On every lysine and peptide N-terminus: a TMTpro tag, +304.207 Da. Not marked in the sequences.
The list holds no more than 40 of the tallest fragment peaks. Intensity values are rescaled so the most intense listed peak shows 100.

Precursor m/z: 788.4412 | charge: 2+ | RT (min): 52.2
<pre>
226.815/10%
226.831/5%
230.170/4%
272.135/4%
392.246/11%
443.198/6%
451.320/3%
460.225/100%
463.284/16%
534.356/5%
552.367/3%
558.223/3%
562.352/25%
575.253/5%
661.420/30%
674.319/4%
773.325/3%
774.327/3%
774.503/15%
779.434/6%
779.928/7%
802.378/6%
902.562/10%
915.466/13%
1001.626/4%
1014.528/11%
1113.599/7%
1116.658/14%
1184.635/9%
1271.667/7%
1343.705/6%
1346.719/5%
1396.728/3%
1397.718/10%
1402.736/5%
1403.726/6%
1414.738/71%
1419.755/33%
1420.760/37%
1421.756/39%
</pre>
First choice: SAVVIQVDGNNR
Confidence: very strong, 99%
PTMs: only the fixed ones; Chemical formula: C60[13C]7H115N19[15N]2O22; Calculated mass: 1574.8701 Da; Precursor mass error: -1.4 ppm; Intensity explained: 55%; Bonds covered: 8 of 11; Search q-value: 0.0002; Species: Bdellovibrio bacteriovorus; Measured neutral mass: 1574.868 Da; Order taken from the database: G9-R12
Peaks accounted for: 272.14: y2-17 | 392.25: b1 | 443.20: y4-17 | 460.23: y4 | 463.28: b2 | 534.36: a3 | 558.22: y5-17 | 562.35: b3 | 575.25: y5 | 661.42: b4 | 674.32: y6 | 774.50: b5 | 779.43: parent-18^2 | 779.93: parent-17^2 | 802.38: y7 | 902.56: b6 | 915.47: y8 | 1001.63: b7 | 1014.53: y9 | 1113.60: y10 | 1116.66: b8 | 1184.64: y11

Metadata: This one is from Bdellovibrio bacteriovorus HD100. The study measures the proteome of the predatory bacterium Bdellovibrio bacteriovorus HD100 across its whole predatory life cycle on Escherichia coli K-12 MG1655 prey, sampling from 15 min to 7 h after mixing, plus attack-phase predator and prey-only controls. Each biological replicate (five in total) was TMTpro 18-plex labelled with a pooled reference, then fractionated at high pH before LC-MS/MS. The sample: strain: HD100 and K-12 MG1655; material: cell pellet; genotype: wild type; medium: Ca/HEPES buffer. Digestion: trypsin. Instrument = Orbitrap Fusion Lumos.